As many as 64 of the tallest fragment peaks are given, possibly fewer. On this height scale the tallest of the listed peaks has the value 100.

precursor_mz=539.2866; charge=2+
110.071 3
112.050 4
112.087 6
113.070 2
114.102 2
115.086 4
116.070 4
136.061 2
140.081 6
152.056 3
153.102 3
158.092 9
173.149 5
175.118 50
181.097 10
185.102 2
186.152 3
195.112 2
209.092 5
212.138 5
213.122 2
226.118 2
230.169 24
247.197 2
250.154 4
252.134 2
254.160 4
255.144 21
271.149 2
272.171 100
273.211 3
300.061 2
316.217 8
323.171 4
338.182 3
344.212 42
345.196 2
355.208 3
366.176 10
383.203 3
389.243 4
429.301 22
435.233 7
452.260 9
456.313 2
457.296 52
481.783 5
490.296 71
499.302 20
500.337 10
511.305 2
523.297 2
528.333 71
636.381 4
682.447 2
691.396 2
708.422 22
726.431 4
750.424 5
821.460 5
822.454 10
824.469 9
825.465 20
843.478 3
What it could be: {"(+229.16)-NLAPT(+79.97)PR": "99%"}
Modified residues: a TMT 6/10/11-plex tag on the N-terminus and phosphorylation on T5
Formula: C41[13C]4H78N12[15N]O15P
Matched intensity: 72%
Protein: Interferon regulatory factor 2-binding protein 1 (IRF2BP1, Q8IU81)
Protein positions: 373-379
Precursor neutral mass: 1076.559 Da
Peaks accounted for:
110.071 3 n/a
112.050 4 n/a
112.087 6 immonium R-NH3
113.070 2 n/a
114.102 2 n/a
115.086 4 n/a
116.070 4 n/a
136.061 2 n/a
140.081 6 n/a
152.056 3 n/a
153.102 3 n/a
158.092 9 y1-NH3
173.149 5 n/a
175.118 50 y1
181.097 10 n/a
185.102 2 n/a
186.152 3 n/a
195.112 2 n/a
209.092 5 n/a
212.138 5 n/a
213.122 2 n/a
226.118 2 n/a
230.169 24 tag ion
247.197 2 n/a
250.154 4 n/a
252.134 2 n/a
254.160 4 y2-H2O
255.144 21 y2-NH3
271.149 2 n/a
272.171 100 y2
273.211 3 n/a
300.061 2 n/a
316.217 8 a1
323.171 4 n/a
338.182 3 n/a
344.212 42 b1
345.196 2 n/a
355.208 3 y3-H3PO4
366.176 10 n/a
383.203 3 n/a
389.243 4 n/a
429.301 22 a2
435.233 7 n/a
452.260 9 y4-H3PO4
456.313 2 n/a
457.296 52 b2
481.783 5 n/a
490.296 71 parent-H3PO4++
499.302 20 n/a
500.337 10 a3
511.305 2 b3-NH3
523.297 2 y5-H3PO4
528.333 71 b3
636.381 4 y6-H3PO4
682.447 2 n/a
691.396 2 n/a
708.422 22 b5-H3PO4
726.431 4 n/a
750.424 5 n/a
821.460 5 n/a
822.454 10 n/a
824.469 9 n/a
825.465 20 n/a
843.478 3 n/a

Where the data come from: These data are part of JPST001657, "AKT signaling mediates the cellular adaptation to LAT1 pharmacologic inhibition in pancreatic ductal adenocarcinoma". This one is from Homo sapiens. Protease for the digest: trypsin. Instrument = Q Exactive.